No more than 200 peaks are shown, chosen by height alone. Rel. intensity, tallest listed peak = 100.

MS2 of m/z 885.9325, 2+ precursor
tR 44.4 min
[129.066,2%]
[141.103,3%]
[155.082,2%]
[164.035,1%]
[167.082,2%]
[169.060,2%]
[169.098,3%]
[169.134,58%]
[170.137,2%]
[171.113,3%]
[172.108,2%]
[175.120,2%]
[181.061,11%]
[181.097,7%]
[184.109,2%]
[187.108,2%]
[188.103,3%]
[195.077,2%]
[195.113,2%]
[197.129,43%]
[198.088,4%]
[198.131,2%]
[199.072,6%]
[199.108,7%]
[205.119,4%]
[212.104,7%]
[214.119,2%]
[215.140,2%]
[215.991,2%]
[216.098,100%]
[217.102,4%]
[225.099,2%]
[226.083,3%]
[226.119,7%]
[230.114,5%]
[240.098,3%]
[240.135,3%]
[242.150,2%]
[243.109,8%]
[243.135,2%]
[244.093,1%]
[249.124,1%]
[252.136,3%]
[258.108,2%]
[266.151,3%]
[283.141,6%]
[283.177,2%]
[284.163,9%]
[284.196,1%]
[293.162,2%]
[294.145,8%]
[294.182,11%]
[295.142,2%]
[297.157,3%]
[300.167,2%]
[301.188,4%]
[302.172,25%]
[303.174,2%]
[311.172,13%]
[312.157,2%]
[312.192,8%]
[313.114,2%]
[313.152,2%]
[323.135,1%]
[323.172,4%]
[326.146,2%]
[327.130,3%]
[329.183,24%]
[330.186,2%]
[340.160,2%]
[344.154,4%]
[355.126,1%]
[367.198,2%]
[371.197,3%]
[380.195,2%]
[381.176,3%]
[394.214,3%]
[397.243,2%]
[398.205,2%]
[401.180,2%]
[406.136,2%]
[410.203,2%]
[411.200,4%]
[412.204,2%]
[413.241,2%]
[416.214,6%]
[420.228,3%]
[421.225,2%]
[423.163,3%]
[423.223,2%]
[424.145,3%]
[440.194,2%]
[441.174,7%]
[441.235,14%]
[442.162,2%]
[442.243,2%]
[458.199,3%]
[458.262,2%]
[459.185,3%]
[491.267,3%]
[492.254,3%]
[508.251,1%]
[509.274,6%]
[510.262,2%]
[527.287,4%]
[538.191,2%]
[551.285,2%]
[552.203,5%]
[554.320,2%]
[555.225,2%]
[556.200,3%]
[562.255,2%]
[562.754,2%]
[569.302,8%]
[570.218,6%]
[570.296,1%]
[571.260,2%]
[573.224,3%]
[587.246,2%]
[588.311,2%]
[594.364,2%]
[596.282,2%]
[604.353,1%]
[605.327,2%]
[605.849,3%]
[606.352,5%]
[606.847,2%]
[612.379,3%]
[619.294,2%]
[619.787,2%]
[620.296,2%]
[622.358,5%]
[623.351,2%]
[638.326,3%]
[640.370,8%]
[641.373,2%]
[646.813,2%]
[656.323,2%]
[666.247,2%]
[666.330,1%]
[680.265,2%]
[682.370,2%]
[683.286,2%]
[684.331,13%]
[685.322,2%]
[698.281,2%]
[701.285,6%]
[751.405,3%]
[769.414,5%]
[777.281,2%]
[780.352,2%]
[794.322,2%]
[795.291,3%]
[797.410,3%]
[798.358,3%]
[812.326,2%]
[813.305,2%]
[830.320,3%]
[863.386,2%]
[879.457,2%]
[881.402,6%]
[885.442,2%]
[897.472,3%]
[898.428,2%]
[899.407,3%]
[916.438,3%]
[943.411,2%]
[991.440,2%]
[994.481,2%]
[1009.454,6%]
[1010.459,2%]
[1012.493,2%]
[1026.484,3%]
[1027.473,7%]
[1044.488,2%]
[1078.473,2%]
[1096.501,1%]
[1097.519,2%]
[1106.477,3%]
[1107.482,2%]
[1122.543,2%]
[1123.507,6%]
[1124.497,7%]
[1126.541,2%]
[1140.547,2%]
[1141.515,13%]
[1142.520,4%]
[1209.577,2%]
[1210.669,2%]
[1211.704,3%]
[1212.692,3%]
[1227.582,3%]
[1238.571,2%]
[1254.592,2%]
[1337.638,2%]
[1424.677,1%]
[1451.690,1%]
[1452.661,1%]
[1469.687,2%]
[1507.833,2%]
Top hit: SQLPTLEQDGGTQNPVS
Estimated probability: 0.99
Alternative assignments: none
Modifications: none | Explained intensity: 38% | From protein: Transcriptional coactivator YAP1 (YAP1, P46937) | Precursor neutral mass: 1769.850 Da | Peptide ends: one end was not made by the enzyme
Peak annotations: 205.12 y2 | 302.17 y3 | 416.21 y4 | 216.10 b2 | 329.18 b3 | 527.29 b5 | 640.37 b6 | 769.41 b7 | 897.47 b8 | 1012.49 b9 | 1126.54 b11 | 1227.58 b12 | 1469.69 b14 | 187.11 y2-H2O | 284.16 y3-H2O | 398.21 y4-H2O | 684.33 y7-H2O | 685.32 y7-NH3 | 1424.68 y14-H2O | 198.09 b2-H2O | 199.07 b2-NH3 | 311.17 b3-H2O | 312.16 b3-NH3 | 509.27 b5-H2O | 510.26 b5-NH3 | 622.36 b6-H2O | 623.35 b6-NH3 | 751.41 b7-H2O | 879.46 b8-H2O | 994.48 b9-H2O | 1209.58 b12-H2O | 1337.64 b13-H2O | 1451.69 b14-H2O | 1452.66 b14-NH3 | 188.10 a2 | 301.19 a3 | 294.18 int(LPT-H2O) | 312.19 int(LPT) | 340.16 int(QNP) | 401.18 int(GTQN) | 441.24 int(PTLE) | 217.10 b2 isotope | 303.17 y3 isotope | 330.19 b3 isotope | 641.37 b6 isotope

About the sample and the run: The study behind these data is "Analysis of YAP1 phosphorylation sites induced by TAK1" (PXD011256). The sample was taken from Homo sapiens. Conditions of this sample: strain: HEK293T; material: cells; genotype: Flag-YAP with HA-TAK1 overexpression; extract: anti-Flag immunoprecipitate (YAP). Proteolytic enzyme: trypsin. The measurements used LTQ Orbitrap Elite as the mass spectrometer and HCD for fragmentation.